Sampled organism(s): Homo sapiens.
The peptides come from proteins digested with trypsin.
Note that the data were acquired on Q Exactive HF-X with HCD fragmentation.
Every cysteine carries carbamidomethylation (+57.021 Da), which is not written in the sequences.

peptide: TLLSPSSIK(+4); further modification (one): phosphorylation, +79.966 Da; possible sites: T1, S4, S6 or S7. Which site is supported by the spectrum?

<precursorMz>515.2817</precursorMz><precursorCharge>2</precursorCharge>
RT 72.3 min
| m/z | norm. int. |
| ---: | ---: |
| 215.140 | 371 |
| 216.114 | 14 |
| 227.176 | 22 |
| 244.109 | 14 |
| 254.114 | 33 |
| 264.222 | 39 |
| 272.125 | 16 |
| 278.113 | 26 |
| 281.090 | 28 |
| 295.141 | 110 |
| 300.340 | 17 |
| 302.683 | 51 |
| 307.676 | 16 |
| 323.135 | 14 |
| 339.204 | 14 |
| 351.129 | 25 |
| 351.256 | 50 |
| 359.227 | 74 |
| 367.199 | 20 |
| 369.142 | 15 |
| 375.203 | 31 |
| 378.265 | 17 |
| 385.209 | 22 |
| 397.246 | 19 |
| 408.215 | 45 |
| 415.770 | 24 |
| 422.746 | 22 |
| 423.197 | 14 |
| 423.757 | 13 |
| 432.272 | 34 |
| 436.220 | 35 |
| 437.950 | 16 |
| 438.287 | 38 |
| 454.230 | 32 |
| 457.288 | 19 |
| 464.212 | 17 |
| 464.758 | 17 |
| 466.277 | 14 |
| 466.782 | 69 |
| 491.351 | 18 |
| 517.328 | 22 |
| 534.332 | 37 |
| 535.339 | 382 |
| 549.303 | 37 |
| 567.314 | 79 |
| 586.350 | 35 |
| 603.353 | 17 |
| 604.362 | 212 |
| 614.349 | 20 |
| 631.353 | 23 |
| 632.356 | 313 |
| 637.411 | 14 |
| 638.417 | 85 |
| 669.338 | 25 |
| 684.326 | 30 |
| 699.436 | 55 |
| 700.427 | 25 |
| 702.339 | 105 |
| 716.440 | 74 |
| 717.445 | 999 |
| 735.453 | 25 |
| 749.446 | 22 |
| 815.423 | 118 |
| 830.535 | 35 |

Localization to S4 is in line with y4 at 438.287 and y5 at 535.339; localization to S6 is not. The ions b2 at 215.140, y6 at 702.339 and y7 at 815.423 fit S4 and not T1. A fit to y3 at 351.256, y4 at 438.287 and y5 at 535.339 is obtained with S4 and not with S7. S4 is the site: TLLS(ph)PSSIK(+4).

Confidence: 0.99
Fragment annotation: [(215.140, "b2"), (227.176, "int LL"), (254.114, "int PSS-H2O"), (264.222, "y2"), (272.125, "int PSS"), (281.090, "int LS(ph)"), (302.683, "y6-H3PO4 2+"), (351.256, "y3"), (359.227, "y7-H3PO4 2+"), (385.209, "int PSSI"), (397.246, "b4-H3PO4"), (408.215, "y7 2+"), (415.770, "y8-H3PO4 2+"), (438.287, "y4"), (464.758, "y8 2+"), (517.328, "y5-H2O"), (535.339, "y5"), (604.362, "y6-H3PO4"), (684.326, "y6-H2O"), (702.339, "y6"), (717.445, "y7-H3PO4"), (815.423, "y7"), (830.535, "y8-H3PO4")]